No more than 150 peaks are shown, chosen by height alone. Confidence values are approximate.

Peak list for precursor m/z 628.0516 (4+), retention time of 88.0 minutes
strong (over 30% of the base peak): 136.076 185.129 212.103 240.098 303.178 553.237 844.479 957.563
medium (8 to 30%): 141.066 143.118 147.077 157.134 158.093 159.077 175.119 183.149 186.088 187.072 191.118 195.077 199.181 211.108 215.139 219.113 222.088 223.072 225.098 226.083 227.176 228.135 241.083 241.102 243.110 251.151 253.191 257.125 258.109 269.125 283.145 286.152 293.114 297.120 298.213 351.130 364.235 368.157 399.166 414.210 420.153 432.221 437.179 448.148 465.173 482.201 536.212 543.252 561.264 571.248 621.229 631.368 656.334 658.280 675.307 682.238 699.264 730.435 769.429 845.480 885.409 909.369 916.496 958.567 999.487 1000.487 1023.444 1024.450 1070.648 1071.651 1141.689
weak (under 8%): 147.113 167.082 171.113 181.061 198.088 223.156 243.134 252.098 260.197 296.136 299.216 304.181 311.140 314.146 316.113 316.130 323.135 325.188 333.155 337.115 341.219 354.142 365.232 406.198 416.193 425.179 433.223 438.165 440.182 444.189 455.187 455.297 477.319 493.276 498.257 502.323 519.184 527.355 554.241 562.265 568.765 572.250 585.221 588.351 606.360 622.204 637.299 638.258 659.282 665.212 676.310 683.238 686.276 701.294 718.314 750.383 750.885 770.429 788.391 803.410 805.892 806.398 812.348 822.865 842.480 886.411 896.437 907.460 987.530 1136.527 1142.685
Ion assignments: y1 +R at 175.119 | y2 +Q at 303.178 | y3 +E at 432.221 | y4 +E[Cation:Al] at 585.221 | y4^2 at 293.114 | y5 +N at 699.264 | y6 +L at 812.348 | y8 +PN at 1023.444 | y9 +L at 1136.527 | y9^2 at 568.765 | y10^2 +H at 637.299 | y12^2 +IL at 750.383 | y14^2 +YE at 896.437 | b2 +EQ at 258.109 | b5 +QNA at 571.248 | b6 +F at 718.314 | y1-NH3 at 158.093 | y2-NH3 at 286.152 | y3-H2O at 414.210 | y5-NH3 at 682.238 | y7-NH3 at 909.369 | y7-NH3^2 at 455.187 | y13-H2O^2 at 805.892 | b2-H2O at 240.098 | b2-NH3 at 241.083 | b3-H2O at 368.157 | b4-H2O at 482.201 | b5-H2O at 553.237 | b6-NH3 at 701.294 | a5 at 543.252 | int(QNA) at 314.146 | int(LPN) at 325.188 | int(NAF) at 333.155 | int(ILH) at 364.235 | int(YEI) at 406.198 | int(FYE) at 440.182 | int(ILHL) at 477.319 | int(EILH) at 493.276 | Imm-Y at 136.076 | b2-H2O+i at 241.102 | y2+i at 304.181 | y3+i at 433.223 | b5-H2O+i at 554.241 | b5+i at 572.250 | y5-NH3+i at 683.238 | y12^2+i at 750.885 | y13-H2O^2+i at 806.398 | y8+i at 1024.450
Proposed sequence: EQQNAFYEILHLPNLNEEQR with an aluminium ion in place of three protons (+23.958 Da) (unlocalised), strong, 90%
Protein match: Immunoglobulin G-binding protein A (spa, P38507)
Protein's organism: Staphylococcus aureus
Measured neutral mass: 2508.177 Da

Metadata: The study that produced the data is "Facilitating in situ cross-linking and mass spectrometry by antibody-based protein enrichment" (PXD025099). This sample is of Homo sapiens origin. The sample: treatment: no cross-linker; extract: anti-CCT antibody immunoprecipitation. For digestion, trypsin was used. The measurements used Q Exactive HF as the mass spectrometer and HCD for fragmentation.